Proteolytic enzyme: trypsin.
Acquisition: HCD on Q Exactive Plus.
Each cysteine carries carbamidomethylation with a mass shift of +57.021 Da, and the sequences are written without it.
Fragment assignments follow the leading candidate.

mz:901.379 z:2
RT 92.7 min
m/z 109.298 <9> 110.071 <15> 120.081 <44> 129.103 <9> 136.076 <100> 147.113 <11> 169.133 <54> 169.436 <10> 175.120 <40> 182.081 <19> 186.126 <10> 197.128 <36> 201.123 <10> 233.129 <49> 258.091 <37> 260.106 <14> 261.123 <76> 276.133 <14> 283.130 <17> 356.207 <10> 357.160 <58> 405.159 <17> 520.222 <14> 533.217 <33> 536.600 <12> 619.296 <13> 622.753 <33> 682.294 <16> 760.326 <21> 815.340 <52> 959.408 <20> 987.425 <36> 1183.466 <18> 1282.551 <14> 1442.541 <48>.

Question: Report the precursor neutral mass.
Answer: That works out to 1800.743 Da: (m/z − 1.00728) × 2.

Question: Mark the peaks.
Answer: [(182.081, "y1"), (283.130, "y2"), (815.340, "y6"), (1183.466, "y9"), (1282.551, "y10"), (1442.541, "y11"), (261.123, "b2"), (520.222, "b4"), (619.296, "b5"), (987.425, "b8"), (622.753, "b10++"), (760.326, "b12++"), (233.129, "a2"), (169.133, "int. PV-CO"), (197.128, "int. PV"), (258.091, "int. PC"), (260.106, "int. VC"), (276.133, "int. FQ"), (357.160, "int. PVC"), (405.159, "int. PCF"), (533.217, "int. PCFQ"), (110.071, "immonium H"), (120.081, "immonium F"), (136.076, "immonium Y")]

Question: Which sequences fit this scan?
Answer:
  YPVCVACHPCFQTY	very high

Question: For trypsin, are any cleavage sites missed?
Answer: Zero.

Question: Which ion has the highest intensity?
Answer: The annotation at m/z 136.076 is immonium Y, which stands for the immonium ion of tyrosine.